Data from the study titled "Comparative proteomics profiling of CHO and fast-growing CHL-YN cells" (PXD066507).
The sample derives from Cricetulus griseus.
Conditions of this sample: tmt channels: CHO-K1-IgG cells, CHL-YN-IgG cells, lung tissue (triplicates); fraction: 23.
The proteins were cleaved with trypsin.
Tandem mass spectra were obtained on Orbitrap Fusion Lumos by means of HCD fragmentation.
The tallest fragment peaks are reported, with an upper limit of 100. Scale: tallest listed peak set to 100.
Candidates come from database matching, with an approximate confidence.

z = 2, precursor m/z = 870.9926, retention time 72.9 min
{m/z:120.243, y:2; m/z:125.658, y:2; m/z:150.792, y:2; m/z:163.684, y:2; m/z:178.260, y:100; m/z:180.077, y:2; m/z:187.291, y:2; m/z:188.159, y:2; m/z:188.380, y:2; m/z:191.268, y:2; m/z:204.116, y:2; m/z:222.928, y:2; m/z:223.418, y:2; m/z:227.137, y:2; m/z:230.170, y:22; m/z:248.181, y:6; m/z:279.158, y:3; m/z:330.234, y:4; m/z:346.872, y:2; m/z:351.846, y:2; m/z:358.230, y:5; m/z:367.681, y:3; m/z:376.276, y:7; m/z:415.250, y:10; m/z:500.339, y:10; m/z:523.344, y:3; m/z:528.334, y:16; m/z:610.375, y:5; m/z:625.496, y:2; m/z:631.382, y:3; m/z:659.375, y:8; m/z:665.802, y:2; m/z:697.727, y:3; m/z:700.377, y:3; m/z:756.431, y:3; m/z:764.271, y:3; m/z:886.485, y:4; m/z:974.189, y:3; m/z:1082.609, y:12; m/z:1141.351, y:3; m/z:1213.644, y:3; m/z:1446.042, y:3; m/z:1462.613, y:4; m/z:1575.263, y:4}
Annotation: intact tag (230.170), a1 (330.234), b1 (358.230), y1 (376.276), b2 (415.250), a3 (500.339), y2 (523.344), b3 (528.334), y3 (610.375), a4 (631.382), b4 (659.375), b5 (756.431), y5 (886.485), y7 (1082.609), y8 (1213.644)
Peptide matches: {"(+229.16)-QGLMPVFESFK(+229.16)": 0.99}
PTMs: a TMT 6/10/11-plex tag on the N-terminus and a TMT 6/10/11-plex tag on K11
Mass error: +1.2 ppm
Residues the ladder does not order: F7-E8